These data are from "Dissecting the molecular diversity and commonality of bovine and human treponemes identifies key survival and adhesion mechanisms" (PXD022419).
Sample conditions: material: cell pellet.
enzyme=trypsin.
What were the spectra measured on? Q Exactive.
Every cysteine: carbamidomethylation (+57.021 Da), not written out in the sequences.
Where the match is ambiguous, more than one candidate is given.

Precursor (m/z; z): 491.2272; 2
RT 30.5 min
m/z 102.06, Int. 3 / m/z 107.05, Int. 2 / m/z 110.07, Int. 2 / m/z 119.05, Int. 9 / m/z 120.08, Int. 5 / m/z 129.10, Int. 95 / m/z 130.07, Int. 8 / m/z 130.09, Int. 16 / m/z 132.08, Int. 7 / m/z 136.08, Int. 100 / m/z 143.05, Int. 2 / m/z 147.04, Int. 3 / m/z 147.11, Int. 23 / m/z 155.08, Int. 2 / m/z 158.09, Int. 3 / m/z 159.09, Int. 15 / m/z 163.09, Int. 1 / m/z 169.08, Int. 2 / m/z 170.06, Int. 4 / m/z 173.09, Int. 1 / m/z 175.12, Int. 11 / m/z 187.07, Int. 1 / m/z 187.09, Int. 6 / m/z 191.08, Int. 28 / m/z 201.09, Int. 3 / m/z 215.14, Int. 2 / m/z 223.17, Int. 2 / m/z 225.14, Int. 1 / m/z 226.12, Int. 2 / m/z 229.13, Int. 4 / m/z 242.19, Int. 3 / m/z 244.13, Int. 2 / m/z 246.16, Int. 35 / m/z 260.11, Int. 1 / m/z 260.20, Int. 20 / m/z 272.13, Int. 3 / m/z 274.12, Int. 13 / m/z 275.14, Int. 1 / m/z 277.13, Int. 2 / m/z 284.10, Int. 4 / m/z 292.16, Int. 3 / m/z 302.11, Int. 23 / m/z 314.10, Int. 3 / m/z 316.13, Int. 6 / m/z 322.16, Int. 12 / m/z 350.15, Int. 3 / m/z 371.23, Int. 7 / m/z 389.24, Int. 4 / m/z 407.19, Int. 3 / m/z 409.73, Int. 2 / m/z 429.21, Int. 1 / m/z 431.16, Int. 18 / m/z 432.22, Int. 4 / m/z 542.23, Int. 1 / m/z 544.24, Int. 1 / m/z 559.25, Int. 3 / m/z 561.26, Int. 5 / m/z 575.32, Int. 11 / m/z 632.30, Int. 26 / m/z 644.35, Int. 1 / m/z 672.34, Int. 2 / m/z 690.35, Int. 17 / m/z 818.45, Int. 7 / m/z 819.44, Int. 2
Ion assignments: 175.12 [y1 +R] | 246.16 [y2 +A] | 432.22 [y4 +AD] | 561.26 [y5 +E] | 632.30 [y6 +A] | 350.15 [b2 +YW] | 158.09 [y1-NH3] | 229.13 [y2-NH3] | 544.24 [y5-NH3] | 322.16 [a2] | 272.13 [int. AEA] | 102.06 [E immonium] | 136.08 [Y immonium] | 159.09 [W immonium]
Best hit: YWAEADAR
Posterior probability: 98%
Elemental formula: C44H60N12O14 | Calculated monoisotopic mass: 980.4352 Da | Intensity explained: 37% | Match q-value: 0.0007 | Protein: Tetratricopeptide repeat protein (HMPREF9195_01778, A0AA87NQC7) | Neutral mass: 980.440 Da | Order not fixed by the main ion series: Y1-W2, A5-D6
Likely co-fragmented peptide: YKDWELK (2+), giving 147.11 [y1] | 260.20 [y2] | 292.16 [b2] | 389.24 [y3] | 407.19 [b3] | 575.32 [y4] | 690.35 [y5]